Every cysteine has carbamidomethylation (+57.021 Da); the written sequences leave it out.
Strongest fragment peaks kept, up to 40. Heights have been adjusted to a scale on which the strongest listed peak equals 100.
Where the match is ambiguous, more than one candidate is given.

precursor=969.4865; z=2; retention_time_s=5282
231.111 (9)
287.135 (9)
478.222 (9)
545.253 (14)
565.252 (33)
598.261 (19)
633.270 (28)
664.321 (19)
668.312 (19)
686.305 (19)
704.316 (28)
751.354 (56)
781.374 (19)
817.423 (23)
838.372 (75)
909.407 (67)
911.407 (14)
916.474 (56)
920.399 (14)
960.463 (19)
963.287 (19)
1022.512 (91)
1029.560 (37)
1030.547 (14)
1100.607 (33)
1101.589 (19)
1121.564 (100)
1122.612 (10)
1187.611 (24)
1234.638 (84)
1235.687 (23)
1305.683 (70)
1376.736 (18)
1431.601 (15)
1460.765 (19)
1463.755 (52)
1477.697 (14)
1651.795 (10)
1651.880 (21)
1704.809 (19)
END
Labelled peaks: 478.222 y4; 565.252 y5 +S; 664.321 y6 +V; 751.354 y7 +S; 838.372 y8 +S; 909.407 y9 +A; 1022.512 y10 +L; 1121.564 y11 +V; 1234.638 y12 +I; 1305.683 y13 +A; 1376.736 y14 +A; 1463.755 y15 +S; 287.135 b3 +ASQ; 704.316 b8; 916.474 b10 +IV; 1029.560 b11 +L; 1100.607 b12 +A; 1187.611 b13 +S; 1460.765 b16 +SVS; 1704.809 b18 +DE; 817.423 y17-H2O 2+; 686.305 b8-H2O; 960.463 precursor-H2O 2+
What it could be: {"ASQSTSAAIVLASSVSDESK": 0.99}
Mods: none; Formula: C79H136N22O34; Theoretical neutral mass: 1936.9589 Da; Precursor error: -0.2 ppm; Share of listed intensity explained: 77%; Bonds covered: 14 of 19

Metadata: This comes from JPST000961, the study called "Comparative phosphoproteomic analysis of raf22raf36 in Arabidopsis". The biological source of the sample is Arabidopsis thaliana. Digestion enzyme: trypsin. Acquired on TripleTOF 5600.